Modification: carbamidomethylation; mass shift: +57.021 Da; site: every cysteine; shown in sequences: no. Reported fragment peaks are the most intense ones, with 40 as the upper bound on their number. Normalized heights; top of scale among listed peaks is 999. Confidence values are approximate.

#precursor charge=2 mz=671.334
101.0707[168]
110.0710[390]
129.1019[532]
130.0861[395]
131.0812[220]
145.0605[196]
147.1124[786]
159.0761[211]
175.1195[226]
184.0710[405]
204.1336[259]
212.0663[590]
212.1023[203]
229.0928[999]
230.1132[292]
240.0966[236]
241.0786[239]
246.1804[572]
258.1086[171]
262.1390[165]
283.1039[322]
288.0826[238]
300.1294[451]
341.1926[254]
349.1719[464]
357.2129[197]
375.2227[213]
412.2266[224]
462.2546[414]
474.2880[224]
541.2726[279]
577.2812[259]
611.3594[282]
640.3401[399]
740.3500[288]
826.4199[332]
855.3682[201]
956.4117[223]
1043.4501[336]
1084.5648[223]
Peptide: QESGSEIHVEVK (99%)
PTMs: none
Calculated monoisotopic mass: 1340.6572 Da
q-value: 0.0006
Protein match: Proliferation marker protein Ki-67 (MKI67, P46013)
Protein positions: 561-572
Peak labels: 101.0707: a_1, 110.0710: H immonium, 129.1019: y_1-H2O, 130.0861: y_1-NH3, 147.1124: y_1, 230.1132: a_2, 240.0966: b_2-H2O, 241.0786: b_2-NH3, 246.1804: y_2, 258.1086: b_2, 357.2129: y_3-H2O, 375.2227: y_3, 474.2880: y_4, 611.3594: y_5, 1084.5648: y_10
Probable second peptide in the scan: NNASTDYDLSDK, 2+, precursor 671.79. Ions: 229.0928: b_2, 262.1390: y_2, 300.1294: b_3, 349.1719: y_3, 462.2546: y_4, 577.2812: y_5, 855.3682: y_7, 956.4117: y_8, 1043.4501: y_9

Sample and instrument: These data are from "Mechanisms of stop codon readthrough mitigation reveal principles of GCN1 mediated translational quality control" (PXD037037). The study's record names Caenorhabditis elegans and Homo sapiens. Proteolytic enzyme: trypsin. The spectra come from Q Exactive HF, and fragmentation was by HCD.